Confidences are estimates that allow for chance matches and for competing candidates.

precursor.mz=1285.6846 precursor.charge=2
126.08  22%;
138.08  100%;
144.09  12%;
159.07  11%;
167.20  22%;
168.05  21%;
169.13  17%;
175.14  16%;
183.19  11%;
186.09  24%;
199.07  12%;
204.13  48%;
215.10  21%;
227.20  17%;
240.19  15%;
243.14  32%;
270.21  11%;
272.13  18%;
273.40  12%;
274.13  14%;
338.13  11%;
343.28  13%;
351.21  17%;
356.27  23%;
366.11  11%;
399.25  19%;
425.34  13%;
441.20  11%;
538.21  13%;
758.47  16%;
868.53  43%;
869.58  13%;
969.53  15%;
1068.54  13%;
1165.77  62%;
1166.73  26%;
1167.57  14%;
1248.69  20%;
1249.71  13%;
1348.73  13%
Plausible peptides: unknown
Measured neutral mass: 2569.355 Da

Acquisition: Source species: Mus musculus. The data come from Orbitrap Fusion Lumos. Fragments were measured at unit resolution, so match them within 0.5 m/z.